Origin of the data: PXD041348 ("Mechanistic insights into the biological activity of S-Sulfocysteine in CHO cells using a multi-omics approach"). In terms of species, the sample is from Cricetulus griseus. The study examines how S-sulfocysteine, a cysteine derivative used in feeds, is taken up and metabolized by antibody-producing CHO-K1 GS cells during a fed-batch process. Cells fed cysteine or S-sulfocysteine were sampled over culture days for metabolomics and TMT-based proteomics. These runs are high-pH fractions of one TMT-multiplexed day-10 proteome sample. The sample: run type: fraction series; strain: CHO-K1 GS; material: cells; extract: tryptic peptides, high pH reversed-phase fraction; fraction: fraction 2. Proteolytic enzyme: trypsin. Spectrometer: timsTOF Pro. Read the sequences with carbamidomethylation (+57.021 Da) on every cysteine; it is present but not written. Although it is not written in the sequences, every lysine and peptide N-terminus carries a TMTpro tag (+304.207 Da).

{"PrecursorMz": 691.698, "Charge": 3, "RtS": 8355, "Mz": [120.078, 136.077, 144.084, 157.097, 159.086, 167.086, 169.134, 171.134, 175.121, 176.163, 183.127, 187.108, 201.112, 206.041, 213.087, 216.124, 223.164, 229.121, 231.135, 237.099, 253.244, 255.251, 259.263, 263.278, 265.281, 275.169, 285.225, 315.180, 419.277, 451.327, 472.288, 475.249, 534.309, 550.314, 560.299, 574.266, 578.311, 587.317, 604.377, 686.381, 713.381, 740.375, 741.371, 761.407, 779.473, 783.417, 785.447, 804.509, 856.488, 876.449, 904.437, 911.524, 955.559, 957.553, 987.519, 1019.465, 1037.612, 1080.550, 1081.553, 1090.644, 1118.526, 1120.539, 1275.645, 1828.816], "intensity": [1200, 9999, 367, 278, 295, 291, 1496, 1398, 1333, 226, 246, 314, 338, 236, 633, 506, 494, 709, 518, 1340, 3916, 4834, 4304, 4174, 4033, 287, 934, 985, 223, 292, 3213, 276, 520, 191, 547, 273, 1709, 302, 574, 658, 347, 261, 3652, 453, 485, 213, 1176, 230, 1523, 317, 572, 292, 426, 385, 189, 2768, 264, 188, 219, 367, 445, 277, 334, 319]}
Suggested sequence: GDTYYDVVAVVDPVTR
Estimated probability: 99%
Modified residues: only the fixed ones; Chemical formula: C87[13C]7H146N20[15N]2O30; Intensity explained: 42%; Bonds covered: 11 of 15; Stretches of unproven order: G1-T3, P13-T15
Interpreted peaks:
136.077 imm Y
175.121 y1
213.087 internal DP
472.288 y4
550.314 a3
560.299 b3-H2O
578.311 b3
587.317 y5
686.381 y6
713.381 a4
741.371 b4
785.447 y7
856.488 y8
904.437 b5
955.559 y9
1019.465 b6
1037.612 y10-NH3
1118.526 b7